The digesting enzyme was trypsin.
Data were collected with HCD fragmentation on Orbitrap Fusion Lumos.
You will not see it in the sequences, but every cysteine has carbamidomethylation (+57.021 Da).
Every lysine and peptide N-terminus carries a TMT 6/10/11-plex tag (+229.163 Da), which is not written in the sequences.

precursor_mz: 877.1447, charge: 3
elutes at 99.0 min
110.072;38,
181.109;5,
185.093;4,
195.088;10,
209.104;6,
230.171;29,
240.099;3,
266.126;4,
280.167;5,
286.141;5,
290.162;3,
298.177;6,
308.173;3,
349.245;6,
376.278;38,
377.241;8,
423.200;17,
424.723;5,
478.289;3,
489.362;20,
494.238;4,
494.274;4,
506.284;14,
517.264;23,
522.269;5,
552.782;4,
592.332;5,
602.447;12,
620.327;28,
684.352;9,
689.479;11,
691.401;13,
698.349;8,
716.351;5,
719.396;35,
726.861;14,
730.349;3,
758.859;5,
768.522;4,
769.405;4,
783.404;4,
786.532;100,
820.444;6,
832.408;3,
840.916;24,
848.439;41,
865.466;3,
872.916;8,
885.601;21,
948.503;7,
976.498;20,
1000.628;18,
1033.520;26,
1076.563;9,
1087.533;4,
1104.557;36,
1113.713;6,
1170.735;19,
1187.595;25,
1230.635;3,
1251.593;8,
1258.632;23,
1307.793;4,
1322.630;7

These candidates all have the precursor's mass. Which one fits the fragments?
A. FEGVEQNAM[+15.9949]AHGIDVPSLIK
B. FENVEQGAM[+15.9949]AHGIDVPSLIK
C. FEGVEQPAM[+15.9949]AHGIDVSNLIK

Option B, FENVEQGAM[+15.9949]AHGIDVPSLIK. b and y ions that find a matching peak: 19 for A, 23 for B and 5 for C.

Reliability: confident, 99%
Matched peaks: immonium H at 110.072; AH-CO internal at 181.109; PS internal at 185.093; HG internal at 195.088; AH internal at 209.104; cleaved tag at 230.171; AHG internal at 266.126; PSL-H2O internal at 280.167; GID internal at 286.141; PSL internal at 298.177; HGI internal at 308.173; a1 at 349.245; y1 at 376.278; b1 at 377.241; HGID internal at 423.200; a2 at 478.289; y2 at 489.362; b2 at 506.284; a3 at 592.332; y3 at 602.447; b3 at 620.327; y4 at 689.479; a4 at 691.401; b4 at 719.396; b11++ at 730.349; b12++ at 758.859; y5-H2O at 768.522; y5 at 786.532; a5 at 820.444; b5 at 848.439; b14++ at 872.916; y6 at 885.601; a6 at 948.503; b6 at 976.498; y7 at 1000.628; b7 at 1033.520; a8 at 1076.563; b8-NH3 at 1087.533; b8 at 1104.557; y8 at 1113.713; y9 at 1170.735; b9-CH4SO at 1187.595; b9 at 1251.593; b10-CH4SO at 1258.632; y10 at 1307.793; b10 at 1322.630